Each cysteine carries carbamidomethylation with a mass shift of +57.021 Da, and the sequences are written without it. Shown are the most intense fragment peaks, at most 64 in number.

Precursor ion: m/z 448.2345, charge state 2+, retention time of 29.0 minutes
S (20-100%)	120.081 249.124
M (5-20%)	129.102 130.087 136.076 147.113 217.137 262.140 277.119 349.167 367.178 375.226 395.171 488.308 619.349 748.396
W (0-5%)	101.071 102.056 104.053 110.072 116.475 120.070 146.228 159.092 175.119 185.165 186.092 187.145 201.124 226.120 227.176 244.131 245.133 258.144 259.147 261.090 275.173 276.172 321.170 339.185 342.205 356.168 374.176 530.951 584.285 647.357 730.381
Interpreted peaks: E immonium 102.056 | M immonium 104.053 | F immonium 120.081 | y1-18 129.102 | y1-17 130.087 | y1 147.113 | int(MI-28) 217.137 | int(IL) 227.176 | y2-18 244.131 | int(MI) 245.133 | a2 249.124 | int(EM) 261.090 | y2 262.140 | b2 277.119 | int(ILD) 342.205 | int(EMI) 374.176 | y3 375.226 | y4 488.308 | y5 619.349 | y6-18 730.381 | y6 748.396
Match: FEMILDK
Match probability: 99%
Precursor mass error: +2.6 ppm
Precursor neutral mass: 894.454 Da

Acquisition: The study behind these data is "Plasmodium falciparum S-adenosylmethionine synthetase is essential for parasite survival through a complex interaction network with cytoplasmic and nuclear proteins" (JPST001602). Experimental condition: organism: Plasmodium falciparum; strain: NF54; extract: streptavidin pull-down of biotinylated proteins; method: nanoLC-MS/MS Orbitrap Exploris 480 DDA positive mode. Digestion enzyme: trypsin. Note that fragmentation was by HCD.